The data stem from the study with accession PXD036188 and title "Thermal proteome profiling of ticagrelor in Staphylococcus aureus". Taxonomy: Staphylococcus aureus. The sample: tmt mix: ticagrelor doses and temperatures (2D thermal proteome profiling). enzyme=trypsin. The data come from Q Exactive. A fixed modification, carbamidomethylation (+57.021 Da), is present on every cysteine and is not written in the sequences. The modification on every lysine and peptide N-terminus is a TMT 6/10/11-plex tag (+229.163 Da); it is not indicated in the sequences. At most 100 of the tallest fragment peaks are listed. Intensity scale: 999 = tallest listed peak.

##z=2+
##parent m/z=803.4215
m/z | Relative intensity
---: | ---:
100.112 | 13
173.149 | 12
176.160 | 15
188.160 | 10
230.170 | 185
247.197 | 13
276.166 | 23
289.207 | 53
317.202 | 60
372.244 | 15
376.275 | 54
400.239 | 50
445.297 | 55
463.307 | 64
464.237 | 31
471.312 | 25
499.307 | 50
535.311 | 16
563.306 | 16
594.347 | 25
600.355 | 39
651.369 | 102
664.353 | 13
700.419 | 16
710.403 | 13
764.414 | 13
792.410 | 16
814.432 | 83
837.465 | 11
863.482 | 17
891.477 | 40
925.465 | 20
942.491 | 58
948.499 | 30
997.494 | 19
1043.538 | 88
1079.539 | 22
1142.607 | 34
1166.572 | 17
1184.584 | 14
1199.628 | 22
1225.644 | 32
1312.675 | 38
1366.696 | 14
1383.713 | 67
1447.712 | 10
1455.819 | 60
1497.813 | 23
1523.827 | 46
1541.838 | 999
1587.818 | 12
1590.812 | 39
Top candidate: SM[+15.9949]VTQYGMSK (confident, 99%)
Modifications: oxidation on M2
Chemical formula: C63[13C]8H118N14[15N]2O21S2
Error: -1.5 ppm
Matched intensity: 45%
Bond coverage: 9 of 9
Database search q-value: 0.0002
Peak labels: 230.170 is cleaved tag, 651.369 is y4, 1043.538 is y7, 814.432 is y5, 463.307 is y2, 317.202 is b1, 942.491 is y6, 445.297 is y2-18, 376.275 is y1, 289.207 is a1, 499.307 is b3-64, 400.239 is b2-64, 891.477 is b6-64, 600.355 is b4-64, 1142.607 is y8, 1225.644 is y9-64, 464.237 is b2, 948.499 is b7-64, 594.347 is y3, 1079.539 is b8-64, 925.465 is y6-17, 1166.572 is b9-64, 535.311 is a3, 563.306 is b3, 792.410 is b5, 664.353 is b4, 764.414 is a5